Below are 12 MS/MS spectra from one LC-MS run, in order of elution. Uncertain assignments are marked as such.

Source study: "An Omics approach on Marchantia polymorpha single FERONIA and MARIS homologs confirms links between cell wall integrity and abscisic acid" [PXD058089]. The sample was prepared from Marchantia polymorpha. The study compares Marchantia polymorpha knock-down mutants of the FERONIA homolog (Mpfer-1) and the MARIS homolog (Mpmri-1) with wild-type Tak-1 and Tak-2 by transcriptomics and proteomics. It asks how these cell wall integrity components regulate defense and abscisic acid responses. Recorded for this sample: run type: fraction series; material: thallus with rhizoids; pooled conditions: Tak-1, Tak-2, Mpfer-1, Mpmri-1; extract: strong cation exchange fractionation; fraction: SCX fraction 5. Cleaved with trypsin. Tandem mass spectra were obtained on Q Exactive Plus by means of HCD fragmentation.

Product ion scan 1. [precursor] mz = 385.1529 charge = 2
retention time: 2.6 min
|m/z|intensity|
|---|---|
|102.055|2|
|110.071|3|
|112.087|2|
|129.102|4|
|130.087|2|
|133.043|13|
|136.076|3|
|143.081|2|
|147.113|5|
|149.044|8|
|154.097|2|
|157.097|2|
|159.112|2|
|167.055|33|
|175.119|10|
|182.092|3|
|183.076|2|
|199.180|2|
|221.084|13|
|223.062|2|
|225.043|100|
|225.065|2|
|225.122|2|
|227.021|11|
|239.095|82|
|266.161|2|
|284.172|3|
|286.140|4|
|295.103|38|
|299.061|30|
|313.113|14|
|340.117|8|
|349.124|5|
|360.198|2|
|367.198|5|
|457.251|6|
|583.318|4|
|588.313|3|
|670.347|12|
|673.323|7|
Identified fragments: nothing assigned
Likeliest peptide: not identified

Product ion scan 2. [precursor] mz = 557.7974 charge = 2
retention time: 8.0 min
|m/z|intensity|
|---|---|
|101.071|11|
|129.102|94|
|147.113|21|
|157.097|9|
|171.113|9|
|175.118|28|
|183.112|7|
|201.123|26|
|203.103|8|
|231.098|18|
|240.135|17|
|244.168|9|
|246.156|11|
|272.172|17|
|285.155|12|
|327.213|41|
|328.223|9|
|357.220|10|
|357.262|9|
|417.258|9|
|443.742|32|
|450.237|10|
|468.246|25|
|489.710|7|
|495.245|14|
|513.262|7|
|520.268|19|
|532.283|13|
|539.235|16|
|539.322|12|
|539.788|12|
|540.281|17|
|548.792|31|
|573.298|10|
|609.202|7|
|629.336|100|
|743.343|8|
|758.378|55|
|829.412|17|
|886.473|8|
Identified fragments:
175.12 y1 +R
532.28 y4 +TQQ
629.34 y5 +P
758.38 y6 +E
886.47 y7 +K
443.74 y7++
468.25 b4-H2O
201.12 a2
548.79 prec-H2O++
101.07 imm Q
Likeliest peptide: EVKEPTQQR
Estimated probability: 90%
Modified residues: none; Precursor error: +2.2 ppm; Backbone bonds with an ion: 5 of 8; Taxon: Marchantia polymorpha; Stretches of unproven order: E1-V2, T6-Q8

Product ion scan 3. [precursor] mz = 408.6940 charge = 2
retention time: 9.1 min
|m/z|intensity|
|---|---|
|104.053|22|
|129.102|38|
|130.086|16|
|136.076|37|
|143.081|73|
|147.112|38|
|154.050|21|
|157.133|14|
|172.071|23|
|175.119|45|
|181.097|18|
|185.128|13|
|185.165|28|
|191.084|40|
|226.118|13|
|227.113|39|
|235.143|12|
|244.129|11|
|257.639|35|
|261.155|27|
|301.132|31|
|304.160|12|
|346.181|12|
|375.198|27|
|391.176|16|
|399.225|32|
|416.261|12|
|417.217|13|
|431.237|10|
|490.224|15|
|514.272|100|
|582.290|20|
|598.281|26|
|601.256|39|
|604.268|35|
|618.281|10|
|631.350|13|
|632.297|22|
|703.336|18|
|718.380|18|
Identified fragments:
175.12 y1 +R
346.18 y4 +GGG
417.22 y5 +A
514.27 y6 +P
257.64 y6++
172.07 b3 +GGG
226.12 PAG internal
104.05 imm M
Likeliest peptide: GGGMPAGGGR
Estimated probability: 85%
Modified residues: none; Precursor error: +3.2 ppm; Backbone bonds with an ion: 5 of 9; Stretches of unproven order: none

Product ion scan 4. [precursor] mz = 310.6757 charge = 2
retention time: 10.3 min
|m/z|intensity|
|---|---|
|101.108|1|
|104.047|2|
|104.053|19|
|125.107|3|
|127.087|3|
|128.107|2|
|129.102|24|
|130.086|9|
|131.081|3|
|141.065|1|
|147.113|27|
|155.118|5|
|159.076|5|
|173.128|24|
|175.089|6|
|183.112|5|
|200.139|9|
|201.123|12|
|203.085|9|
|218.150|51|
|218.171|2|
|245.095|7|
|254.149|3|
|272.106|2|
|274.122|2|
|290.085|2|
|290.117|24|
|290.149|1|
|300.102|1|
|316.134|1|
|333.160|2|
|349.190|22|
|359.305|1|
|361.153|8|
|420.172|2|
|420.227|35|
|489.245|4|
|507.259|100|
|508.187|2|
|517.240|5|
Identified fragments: nothing assigned
Likeliest peptide: no confident match

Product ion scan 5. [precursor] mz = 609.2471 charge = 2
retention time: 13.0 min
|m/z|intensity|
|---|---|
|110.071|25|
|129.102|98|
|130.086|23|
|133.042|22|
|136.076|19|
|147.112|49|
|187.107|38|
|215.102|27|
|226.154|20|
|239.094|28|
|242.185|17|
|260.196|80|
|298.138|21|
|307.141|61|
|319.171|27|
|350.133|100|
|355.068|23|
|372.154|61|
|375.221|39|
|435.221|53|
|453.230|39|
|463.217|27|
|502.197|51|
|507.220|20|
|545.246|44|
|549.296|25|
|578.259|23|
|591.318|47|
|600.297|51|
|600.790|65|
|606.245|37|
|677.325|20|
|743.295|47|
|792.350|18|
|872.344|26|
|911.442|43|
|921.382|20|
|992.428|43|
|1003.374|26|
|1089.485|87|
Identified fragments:
319.17 y3 +SGR
606.25 y6 +GDD
743.30 y7 +H
372.15 y7++
872.34 y8 +E
1003.37 y9 +M
502.20 y9++
215.10 b2 +DV
187.11 a2
110.07 imm H
Likeliest peptide: DVMEHGDDSGR
Estimated probability: 90%
Modified residues: none; Precursor error: +1.5 ppm; Backbone bonds with an ion: 5 of 10; Stretches of unproven order: D1-V2, G6-D8, S9-R11
Probably co-isolated: KPAEDVAAEC(cam)K, 2+, precursor 609.29. Ions: y1 147.11, b2 226.15, y2 307.14, y4 507.22, y5 578.26, y6 677.33, y7 792.35, b9 911.44, y9 992.43, y10 1089.49

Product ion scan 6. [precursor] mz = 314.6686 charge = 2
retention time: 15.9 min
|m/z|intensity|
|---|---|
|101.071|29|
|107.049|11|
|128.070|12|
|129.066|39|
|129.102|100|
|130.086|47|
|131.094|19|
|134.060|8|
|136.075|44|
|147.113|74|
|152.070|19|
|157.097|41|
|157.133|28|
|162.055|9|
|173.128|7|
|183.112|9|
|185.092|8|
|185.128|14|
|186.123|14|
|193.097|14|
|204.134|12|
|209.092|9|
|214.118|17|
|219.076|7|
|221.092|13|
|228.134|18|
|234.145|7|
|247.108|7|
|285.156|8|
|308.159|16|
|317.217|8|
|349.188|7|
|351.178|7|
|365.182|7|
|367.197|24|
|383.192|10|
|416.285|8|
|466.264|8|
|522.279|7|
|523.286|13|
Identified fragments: nothing assigned
Likeliest peptide: no confident match

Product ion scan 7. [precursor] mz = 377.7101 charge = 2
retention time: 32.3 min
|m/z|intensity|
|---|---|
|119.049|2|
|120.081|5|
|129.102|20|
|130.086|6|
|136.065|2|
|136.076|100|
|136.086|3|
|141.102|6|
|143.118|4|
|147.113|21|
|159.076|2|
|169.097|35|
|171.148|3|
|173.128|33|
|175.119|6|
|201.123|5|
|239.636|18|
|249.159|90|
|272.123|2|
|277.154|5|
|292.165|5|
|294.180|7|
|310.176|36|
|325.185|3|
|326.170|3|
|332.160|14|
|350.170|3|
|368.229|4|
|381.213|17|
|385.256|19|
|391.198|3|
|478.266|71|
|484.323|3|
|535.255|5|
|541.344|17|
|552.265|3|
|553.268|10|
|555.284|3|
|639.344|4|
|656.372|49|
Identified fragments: nothing assigned
Likeliest peptide: not identified

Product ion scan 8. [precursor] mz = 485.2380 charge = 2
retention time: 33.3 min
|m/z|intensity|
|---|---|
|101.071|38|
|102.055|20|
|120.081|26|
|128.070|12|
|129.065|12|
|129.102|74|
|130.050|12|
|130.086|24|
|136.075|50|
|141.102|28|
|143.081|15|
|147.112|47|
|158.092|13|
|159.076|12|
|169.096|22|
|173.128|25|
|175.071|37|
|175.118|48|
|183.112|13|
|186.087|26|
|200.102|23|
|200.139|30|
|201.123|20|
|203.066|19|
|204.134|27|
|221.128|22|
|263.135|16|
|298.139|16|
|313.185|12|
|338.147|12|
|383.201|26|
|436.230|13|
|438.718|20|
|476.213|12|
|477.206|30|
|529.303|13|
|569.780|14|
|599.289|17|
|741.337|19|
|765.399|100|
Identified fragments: nothing assigned
Likeliest peptide: no reliable match

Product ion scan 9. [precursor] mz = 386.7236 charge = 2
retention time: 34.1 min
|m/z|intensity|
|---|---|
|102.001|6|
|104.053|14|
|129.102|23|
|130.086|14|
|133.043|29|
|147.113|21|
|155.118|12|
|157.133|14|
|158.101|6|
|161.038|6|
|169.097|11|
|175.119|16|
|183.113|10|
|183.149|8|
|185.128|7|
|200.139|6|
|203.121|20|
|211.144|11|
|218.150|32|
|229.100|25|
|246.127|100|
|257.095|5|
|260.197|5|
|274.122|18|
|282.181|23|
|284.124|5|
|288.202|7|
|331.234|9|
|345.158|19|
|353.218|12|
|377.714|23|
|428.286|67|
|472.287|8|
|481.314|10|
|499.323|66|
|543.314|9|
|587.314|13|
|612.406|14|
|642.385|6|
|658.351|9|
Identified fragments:
147.11 y1 +K
260.20 y2 +I
331.23 y3 +A
499.32 y5 +PA
274.12 b2 +WS
129.10 y1-H2O
130.09 y1-NH3
246.13 a2
377.71 prec-H2O++
353.22 PAAI internal
Likeliest peptide: WSPAAIK
Estimated probability: 60%

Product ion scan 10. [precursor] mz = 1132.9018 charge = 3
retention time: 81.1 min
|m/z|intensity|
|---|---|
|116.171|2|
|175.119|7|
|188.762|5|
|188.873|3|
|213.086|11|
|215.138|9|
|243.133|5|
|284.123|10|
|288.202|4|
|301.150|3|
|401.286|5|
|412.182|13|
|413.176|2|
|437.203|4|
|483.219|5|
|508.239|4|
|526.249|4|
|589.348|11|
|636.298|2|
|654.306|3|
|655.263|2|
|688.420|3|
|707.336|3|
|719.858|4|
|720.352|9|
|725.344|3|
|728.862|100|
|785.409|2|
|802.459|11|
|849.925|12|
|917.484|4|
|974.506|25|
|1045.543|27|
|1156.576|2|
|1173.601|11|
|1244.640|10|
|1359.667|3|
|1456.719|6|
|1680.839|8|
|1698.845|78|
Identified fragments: nothing assigned
Likeliest peptide: none found

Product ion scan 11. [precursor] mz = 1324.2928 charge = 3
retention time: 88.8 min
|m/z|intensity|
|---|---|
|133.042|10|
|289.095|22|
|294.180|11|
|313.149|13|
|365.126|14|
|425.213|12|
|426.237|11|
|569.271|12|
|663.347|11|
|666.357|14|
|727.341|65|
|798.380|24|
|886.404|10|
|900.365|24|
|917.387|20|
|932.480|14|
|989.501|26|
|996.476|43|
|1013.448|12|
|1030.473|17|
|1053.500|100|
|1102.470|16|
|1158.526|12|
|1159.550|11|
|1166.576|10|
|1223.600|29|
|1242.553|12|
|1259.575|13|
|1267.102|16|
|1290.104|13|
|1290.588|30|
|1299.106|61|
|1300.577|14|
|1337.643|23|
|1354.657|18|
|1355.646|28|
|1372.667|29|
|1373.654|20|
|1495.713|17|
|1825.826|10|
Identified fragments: nothing assigned
Likeliest peptide: none found

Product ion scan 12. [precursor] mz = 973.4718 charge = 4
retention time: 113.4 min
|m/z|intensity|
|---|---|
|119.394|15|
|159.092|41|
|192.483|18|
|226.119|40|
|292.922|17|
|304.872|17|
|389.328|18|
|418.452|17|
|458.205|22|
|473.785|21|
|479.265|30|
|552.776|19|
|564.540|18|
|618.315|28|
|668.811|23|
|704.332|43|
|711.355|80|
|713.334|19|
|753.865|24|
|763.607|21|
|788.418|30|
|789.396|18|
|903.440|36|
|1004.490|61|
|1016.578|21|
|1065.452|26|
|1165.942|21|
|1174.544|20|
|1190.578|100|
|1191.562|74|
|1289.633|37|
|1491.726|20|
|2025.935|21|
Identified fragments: nothing assigned
Likeliest peptide: unidentified